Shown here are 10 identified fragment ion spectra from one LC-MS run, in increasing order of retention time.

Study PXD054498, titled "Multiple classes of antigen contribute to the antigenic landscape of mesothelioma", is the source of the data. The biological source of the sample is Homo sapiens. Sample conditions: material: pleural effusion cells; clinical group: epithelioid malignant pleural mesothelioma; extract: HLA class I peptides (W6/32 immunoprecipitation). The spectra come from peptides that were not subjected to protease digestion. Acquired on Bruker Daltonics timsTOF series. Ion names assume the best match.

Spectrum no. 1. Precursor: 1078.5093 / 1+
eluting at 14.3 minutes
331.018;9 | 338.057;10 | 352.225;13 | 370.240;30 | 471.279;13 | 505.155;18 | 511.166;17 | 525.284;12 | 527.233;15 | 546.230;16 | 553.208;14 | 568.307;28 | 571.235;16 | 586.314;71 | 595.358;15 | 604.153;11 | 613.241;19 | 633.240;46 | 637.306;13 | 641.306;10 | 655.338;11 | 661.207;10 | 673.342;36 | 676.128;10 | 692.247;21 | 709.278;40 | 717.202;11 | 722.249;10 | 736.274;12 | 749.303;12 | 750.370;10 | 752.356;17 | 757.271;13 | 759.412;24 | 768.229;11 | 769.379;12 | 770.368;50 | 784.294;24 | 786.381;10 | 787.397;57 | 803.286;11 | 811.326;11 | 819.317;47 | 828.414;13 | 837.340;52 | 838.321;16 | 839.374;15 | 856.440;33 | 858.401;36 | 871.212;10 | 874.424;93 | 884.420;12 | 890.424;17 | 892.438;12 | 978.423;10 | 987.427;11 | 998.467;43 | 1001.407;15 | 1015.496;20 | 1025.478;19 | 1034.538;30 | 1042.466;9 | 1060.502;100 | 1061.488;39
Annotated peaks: b(3) = 370.240, b(4) = 471.279, b(5)-H2O = 568.307, b(5) = 586.314, b(6)-H2O = 655.338, b(6) = 673.342, y(6)-NH3 = 692.247, y(6) = 709.278, b(7)-H2O = 769.379, b(7)-NH3 = 770.368, b(7) = 787.397, y(7)-H2O = 819.317, y(7) = 837.340, b(8)-H2O = 856.440, b(8) = 874.424, prec-H2O = 1060.502, prec-NH3 = 1061.488
Sequence: KLQTDSNSW
Reliability: near certain, 99%
Molecular formula: C46H71N13O17 | Calculated monoisotopic mass: 1077.5091 Da | Intensity explained: 50% | Observed mass: 1077.502 Da

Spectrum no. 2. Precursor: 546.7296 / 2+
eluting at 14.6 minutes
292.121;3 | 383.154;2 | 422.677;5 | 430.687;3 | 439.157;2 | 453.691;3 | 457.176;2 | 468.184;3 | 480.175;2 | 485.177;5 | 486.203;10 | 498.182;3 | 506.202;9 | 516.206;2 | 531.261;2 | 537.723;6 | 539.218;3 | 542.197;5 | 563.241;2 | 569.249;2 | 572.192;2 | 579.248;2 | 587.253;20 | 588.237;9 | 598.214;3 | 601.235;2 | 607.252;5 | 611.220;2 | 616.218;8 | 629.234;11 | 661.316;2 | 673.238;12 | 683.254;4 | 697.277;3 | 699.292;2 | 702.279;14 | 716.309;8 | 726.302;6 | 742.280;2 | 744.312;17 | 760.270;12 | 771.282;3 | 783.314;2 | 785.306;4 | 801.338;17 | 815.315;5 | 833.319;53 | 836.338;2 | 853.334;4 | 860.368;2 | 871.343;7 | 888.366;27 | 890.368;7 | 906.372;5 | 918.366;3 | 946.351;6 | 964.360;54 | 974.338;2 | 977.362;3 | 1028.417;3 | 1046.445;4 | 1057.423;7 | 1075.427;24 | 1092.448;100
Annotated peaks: internal MDTH = 485.177, y(4) = 486.203, b(4) = 506.202, prec-H2O²⁺ = 537.723, y(5)-H2O = 569.249, y(5) = 587.253, b(5) = 607.252, y(6) = 702.279, a(6) = 716.309, b(6)-H2O = 726.302, b(6) = 744.312, b(7)-H2O = 783.314, b(7) = 801.338, y(7)-H2O = 815.315, y(7) = 833.319, a(8) = 860.368, b(8)-NH3 = 871.343, b(8) = 888.366, y(8)-H2O = 946.351, y(8) = 964.360, prec = 1092.448
Sequence: KMMDTHGSW
Reliability: near certain, 99%
Molecular formula: C46H69N13O14S2 | Calculated monoisotopic mass: 1091.4528 Da | Intensity explained: 66% | Observed mass: 1091.445 Da

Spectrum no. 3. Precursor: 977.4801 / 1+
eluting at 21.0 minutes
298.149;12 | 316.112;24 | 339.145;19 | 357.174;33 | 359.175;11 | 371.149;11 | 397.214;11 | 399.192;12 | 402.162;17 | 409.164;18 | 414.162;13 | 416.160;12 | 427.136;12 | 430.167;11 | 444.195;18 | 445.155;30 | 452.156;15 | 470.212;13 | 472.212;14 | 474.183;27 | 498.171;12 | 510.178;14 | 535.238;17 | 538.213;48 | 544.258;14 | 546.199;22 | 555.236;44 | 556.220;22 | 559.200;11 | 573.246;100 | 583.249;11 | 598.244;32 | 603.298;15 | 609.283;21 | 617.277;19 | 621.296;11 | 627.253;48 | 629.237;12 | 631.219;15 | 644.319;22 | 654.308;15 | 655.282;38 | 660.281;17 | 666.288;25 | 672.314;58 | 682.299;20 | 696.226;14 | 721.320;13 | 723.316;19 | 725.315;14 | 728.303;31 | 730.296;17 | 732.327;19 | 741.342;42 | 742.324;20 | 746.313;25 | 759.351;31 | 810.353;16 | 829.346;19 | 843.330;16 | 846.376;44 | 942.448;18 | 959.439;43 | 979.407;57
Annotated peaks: b(3) = 357.174, b(5)-H2O = 555.236, b(5)-NH3 = 556.220, b(5) = 573.246, y(6)-H2O = 603.298, a(6) = 644.319, b(6)-H2O = 654.308, b(6)-NH3 = 655.282, b(6) = 672.314, b(7)-H2O = 741.342, b(7)-NH3 = 742.324, b(7) = 759.351, b(8)-NH3 = 829.346, b(8) = 846.376
Sequence: QEVSEVSSL
Reliability: near certain, 99%
Molecular formula: C40H68N10O18 | Calculated monoisotopic mass: 976.4713 Da | Intensity explained: 34% | Observed mass: 976.473 Da
Apparently also in the isolation window: GEEETVTTL (1+), giving b(3) = 316.112, b(4) = 445.155, b(5) = 546.199, b(7) = 746.313

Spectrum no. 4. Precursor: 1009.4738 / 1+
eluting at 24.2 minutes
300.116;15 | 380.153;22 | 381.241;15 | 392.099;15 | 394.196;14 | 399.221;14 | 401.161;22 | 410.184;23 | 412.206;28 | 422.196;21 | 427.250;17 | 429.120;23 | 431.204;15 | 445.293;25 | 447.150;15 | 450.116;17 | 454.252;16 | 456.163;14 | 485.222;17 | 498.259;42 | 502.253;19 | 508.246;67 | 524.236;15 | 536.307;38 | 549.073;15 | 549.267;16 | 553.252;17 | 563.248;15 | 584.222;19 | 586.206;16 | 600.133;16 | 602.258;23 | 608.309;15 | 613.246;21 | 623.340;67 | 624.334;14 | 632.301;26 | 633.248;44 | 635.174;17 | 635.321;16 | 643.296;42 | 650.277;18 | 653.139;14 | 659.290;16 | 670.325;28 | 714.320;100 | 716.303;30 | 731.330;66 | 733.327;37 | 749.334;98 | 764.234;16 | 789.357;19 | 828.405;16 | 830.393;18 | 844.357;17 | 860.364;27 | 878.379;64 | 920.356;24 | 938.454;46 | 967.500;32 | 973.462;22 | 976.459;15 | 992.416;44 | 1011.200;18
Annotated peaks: b(5)-H2O = 456.163, y(4) = 536.307, b(6) = 602.258, y(5) = 623.340, y(5)+i = 624.334, b(7)-H2O = 731.330, b(7) = 749.334, b(8)-H2O = 860.364, b(8) = 878.379, y(8) = 938.454, prec-NH3 = 992.416
Sequence: AEDASKFEL
Reliability: near certain, 99%
Molecular formula: C44H68N10O17 | Calculated monoisotopic mass: 1008.4764 Da | Intensity explained: 29% | Observed mass: 1008.467 Da

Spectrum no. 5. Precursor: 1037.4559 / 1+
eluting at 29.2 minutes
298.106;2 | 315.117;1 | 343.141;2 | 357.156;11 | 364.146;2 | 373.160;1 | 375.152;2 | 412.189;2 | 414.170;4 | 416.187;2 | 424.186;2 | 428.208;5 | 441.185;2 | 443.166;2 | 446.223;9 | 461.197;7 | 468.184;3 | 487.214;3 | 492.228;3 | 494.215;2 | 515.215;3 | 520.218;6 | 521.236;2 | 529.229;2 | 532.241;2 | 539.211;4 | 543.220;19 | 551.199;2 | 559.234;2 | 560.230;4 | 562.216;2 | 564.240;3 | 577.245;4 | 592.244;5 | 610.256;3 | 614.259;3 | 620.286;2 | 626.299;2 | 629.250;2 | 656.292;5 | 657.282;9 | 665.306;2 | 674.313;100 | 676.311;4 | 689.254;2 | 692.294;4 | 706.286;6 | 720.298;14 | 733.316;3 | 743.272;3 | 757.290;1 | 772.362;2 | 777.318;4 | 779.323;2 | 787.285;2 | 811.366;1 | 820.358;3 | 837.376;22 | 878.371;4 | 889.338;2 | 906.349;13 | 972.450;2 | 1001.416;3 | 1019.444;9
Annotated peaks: internal PMQ = 357.156, b(3) = 364.146, y(4)-H2O = 428.208, y(4) = 446.223, b(4) = 461.197, internal YPMQ = 520.218, internal PMQGE = 543.220, y(5)-NH3 = 560.230, a(5) = 564.240, y(5) = 577.245, b(5) = 592.244, y(6)-H2O = 656.292, y(6)-NH3 = 657.282, y(6) = 674.313, a(6) = 692.294, b(6) = 720.298, b(7) = 777.318, y(7)-NH3 = 820.358, y(7) = 837.376, a(8) = 878.371, b(8)-NH3 = 889.338, b(8) = 906.349, prec-H2O = 1019.444
Sequence: AEYPMQGEL
Reliability: near certain, 99%
Molecular formula: C45H68N10O16S | Calculated monoisotopic mass: 1036.4535 Da | Intensity explained: 74% | Observed mass: 1036.449 Da

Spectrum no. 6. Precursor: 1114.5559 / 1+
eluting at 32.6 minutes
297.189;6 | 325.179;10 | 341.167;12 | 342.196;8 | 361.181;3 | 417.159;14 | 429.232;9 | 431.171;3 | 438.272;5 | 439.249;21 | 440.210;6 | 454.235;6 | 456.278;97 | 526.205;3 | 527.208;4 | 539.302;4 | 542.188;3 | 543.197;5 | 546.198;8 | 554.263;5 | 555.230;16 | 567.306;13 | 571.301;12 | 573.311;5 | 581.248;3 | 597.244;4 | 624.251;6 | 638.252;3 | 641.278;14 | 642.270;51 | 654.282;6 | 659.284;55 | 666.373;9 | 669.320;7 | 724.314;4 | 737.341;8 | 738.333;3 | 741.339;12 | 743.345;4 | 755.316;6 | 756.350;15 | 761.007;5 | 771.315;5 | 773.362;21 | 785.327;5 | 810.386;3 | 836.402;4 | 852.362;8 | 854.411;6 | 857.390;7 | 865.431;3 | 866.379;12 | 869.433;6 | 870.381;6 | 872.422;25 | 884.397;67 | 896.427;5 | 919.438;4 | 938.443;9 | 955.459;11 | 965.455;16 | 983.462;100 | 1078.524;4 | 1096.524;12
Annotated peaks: internal PQV = 325.179, b(3) = 342.196, internal VSDD = 417.159, b(4) = 429.232, internal EVSD = 431.171, y(4)-H2O = 438.272, internal DPQV = 440.210, y(4) = 456.278, y(5) = 571.301, b(6)-H2O = 641.278, b(6) = 659.284, b(7)-H2O = 738.333, y(7) = 773.362, y(8)-H2O = 854.411, b(8)-H2O = 866.379, y(8) = 872.422, b(8) = 884.397, a(9) = 955.459, b(9)-H2O = 965.455, b(9) = 983.462
Sequence: LEVSDDPQVL
Reliability: near certain, 99%
Molecular formula: C48H79N11O19 | Calculated monoisotopic mass: 1113.5554 Da | Intensity explained: 59% | Observed mass: 1113.549 Da

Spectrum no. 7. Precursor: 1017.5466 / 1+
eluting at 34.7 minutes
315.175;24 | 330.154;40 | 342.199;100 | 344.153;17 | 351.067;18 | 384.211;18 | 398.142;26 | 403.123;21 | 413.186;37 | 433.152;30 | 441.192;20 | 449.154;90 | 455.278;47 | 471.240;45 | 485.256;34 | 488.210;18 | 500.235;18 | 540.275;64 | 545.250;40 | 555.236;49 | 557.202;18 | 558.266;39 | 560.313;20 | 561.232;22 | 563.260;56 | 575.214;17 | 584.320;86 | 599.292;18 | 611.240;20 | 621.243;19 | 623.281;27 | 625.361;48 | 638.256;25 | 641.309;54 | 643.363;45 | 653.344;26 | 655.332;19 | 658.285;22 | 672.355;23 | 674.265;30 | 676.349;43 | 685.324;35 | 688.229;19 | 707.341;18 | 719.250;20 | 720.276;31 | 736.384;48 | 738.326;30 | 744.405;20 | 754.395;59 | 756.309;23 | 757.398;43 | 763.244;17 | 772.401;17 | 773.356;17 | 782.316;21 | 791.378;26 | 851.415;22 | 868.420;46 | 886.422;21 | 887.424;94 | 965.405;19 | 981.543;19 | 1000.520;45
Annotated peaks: b(3) = 342.199, b(4) = 455.278, internal EVIE = 471.240, y(5)-H2O = 545.250, y(5) = 563.260, b(5) = 584.320, b(6)-H2O = 653.344, y(6) = 676.349, a(7) = 744.405, b(7)-H2O = 754.395, y(7)-H2O = 757.398, b(7) = 772.401, b(8)-H2O = 868.420, y(8)-NH3 = 887.424, prec-NH3 = 1000.520
Sequence: LEVIESTNL
Reliability: near certain, 99%
Molecular formula: C44H76N10O17 | Calculated monoisotopic mass: 1016.5390 Da | Intensity explained: 36% | Observed mass: 1016.539 Da

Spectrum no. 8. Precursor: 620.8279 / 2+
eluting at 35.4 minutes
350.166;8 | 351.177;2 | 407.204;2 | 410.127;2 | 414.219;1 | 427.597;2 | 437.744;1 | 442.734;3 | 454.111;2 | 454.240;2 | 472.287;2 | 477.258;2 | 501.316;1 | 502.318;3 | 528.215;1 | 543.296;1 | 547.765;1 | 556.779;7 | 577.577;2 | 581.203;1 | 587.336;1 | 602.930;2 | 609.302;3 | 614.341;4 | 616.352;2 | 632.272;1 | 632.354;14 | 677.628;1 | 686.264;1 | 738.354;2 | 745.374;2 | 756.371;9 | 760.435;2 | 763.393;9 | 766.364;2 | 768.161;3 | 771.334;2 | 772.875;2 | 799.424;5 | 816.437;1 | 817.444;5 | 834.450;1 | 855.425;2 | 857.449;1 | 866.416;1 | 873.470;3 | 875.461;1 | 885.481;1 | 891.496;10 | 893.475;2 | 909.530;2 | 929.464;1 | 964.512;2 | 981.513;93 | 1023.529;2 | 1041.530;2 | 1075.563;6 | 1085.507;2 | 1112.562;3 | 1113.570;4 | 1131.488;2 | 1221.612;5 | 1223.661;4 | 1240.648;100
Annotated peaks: y(3) = 350.166, internal FKM = 407.204, b(7)-NH3²⁺ = 437.744, y(7)²⁺ = 442.734, internal PKFK = 501.316, y(9)-H2O²⁺ = 547.765, y(9)²⁺ = 556.779, y(5) = 609.302, b(5)-H2O = 614.341, b(5) = 632.354, y(6)-H2O = 738.354, y(6) = 756.371, b(6) = 760.435, b(7)-H2O = 873.470, b(7) = 891.496, y(8)-NH3 = 964.512, y(8) = 981.513, b(9) = 1075.563, y(9) = 1112.562, prec = 1240.648
Sequence: KMPKFKMPSF
Reliability: near certain, 99%
Molecular formula: C59H93N13O12S2 | Calculated monoisotopic mass: 1239.6508 Da | Intensity explained: 74% | Observed mass: 1239.641 Da

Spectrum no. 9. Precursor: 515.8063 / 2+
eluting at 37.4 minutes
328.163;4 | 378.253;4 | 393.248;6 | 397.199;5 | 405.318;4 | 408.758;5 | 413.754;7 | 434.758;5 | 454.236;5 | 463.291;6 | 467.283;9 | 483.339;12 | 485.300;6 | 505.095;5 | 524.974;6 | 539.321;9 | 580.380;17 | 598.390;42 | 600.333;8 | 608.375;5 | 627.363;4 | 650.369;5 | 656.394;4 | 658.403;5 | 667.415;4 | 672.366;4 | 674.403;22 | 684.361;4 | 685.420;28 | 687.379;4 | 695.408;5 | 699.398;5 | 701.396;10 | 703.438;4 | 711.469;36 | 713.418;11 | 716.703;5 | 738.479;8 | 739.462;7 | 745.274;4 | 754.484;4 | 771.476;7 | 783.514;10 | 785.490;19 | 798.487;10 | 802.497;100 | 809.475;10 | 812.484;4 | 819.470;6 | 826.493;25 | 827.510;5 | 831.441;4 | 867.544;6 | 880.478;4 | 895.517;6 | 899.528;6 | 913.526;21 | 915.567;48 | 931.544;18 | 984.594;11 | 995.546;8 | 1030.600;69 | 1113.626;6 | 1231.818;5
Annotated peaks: b(7)²⁺ = 413.754, b(4) = 485.300, b(5)-H2O = 580.380, b(5) = 598.390, y(6)-H2O = 656.394, y(6) = 674.403, b(6) = 711.469, y(7) = 802.497, b(7)-NH3 = 809.475, b(7) = 826.493, b(7)+i = 827.510, b(8)-H2O = 895.517, b(8) = 913.526, y(8) = 915.567, prec = 1030.600
Sequence: DIKKILDSV
Reliability: near certain, 99%
Molecular formula: C46H83N11O15 | Calculated monoisotopic mass: 1029.6070 Da | Intensity explained: 55% | Observed mass: 1029.598 Da

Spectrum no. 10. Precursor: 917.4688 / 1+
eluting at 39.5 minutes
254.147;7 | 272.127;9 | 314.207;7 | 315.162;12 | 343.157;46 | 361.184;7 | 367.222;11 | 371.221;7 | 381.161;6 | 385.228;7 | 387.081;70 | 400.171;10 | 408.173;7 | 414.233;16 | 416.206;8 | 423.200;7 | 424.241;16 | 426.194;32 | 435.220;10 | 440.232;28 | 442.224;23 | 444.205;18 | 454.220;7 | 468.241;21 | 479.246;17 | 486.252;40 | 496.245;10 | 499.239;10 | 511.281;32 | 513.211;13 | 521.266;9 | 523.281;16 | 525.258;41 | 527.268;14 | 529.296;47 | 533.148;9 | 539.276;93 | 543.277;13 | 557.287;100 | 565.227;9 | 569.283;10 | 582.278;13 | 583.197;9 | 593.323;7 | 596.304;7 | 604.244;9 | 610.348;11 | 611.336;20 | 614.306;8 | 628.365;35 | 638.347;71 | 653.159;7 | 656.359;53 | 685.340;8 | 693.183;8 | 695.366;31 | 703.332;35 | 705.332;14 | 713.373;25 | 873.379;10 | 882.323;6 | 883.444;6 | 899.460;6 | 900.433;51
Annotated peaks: b(3) = 314.207, internal VGDA = 343.157, y(3) = 361.184, b(4) = 371.221, b(5)-H2O = 468.241, b(5) = 486.252, a(6) = 529.296, b(6)-H2O = 539.276, b(6) = 557.287, a(7) = 628.365, b(7)-H2O = 638.347, b(7) = 656.359, y(7)-H2O = 685.340, b(8)-H2O = 695.366, y(7) = 703.332, b(8) = 713.373, prec-H2O = 899.460, prec-NH3 = 900.433
Sequence: TIVGDAVGW
Reliability: near certain, 99%
Molecular formula: C42H64N10O13 | Calculated monoisotopic mass: 916.4654 Da | Intensity explained: 52% | Observed mass: 916.462 Da